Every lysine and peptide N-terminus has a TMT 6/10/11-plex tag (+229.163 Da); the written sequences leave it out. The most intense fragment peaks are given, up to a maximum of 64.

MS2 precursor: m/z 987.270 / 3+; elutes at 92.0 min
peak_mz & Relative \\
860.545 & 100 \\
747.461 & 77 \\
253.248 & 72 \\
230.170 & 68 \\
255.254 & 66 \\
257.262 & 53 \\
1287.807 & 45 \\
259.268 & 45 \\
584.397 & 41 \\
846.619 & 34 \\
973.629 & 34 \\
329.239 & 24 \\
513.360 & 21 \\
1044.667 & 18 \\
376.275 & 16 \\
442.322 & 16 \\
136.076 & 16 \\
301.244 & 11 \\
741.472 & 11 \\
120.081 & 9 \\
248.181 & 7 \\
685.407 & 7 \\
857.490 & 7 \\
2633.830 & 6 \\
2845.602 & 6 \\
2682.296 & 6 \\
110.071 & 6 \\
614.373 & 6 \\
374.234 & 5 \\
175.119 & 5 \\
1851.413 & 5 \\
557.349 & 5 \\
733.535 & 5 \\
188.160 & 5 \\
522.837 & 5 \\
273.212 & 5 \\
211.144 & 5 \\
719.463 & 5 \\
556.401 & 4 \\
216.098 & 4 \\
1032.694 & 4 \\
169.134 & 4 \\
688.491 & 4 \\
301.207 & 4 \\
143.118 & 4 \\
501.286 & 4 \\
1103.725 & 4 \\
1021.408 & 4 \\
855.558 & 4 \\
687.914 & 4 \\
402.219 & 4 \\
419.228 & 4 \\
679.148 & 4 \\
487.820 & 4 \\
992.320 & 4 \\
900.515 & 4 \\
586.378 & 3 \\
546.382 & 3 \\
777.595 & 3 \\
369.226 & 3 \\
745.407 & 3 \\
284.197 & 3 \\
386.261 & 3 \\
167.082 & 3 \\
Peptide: VIAAYLLAVLGGNTSPSAADIKK [0.99]
Modifications: only the fixed ones; Elemental formula: C127[13C]12H234N29[15N]3O37; Monoisotopic mass: 2958.7726 Da; From protein: Uncharacterized protein (KIW84_057178, A0A9D5AMG1); Taxon: Pisum sativum; Precursor neutral mass: 2958.788 Da; Order not fixed by the main ion series: V9-S15, P16-S17, A18-D20
Fragment matches:
136.076,immonium Y
216.098,int NT
230.170,intact tag
284.197,int LAV
301.244,a1
329.239,b1
376.275,y1
419.228,int IAAY
442.322,b2
513.360,b3
556.401,a4
584.397,b4
586.378,int DIK
719.463,a5
733.535,y2
747.461,b5
846.619,y3
860.545,b6
900.515,y14-NH3++
973.629,b7
1044.667,b8
1103.725,y6
1287.807,y8

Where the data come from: Species sampled: Lathyrus oleraceus subsp. oleraceus. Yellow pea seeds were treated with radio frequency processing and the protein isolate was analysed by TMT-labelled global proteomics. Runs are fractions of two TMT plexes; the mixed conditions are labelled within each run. Sample conditions: material: seed protein isolate. enzyme=trypsin. Mass spectrometer used: Q Exactive.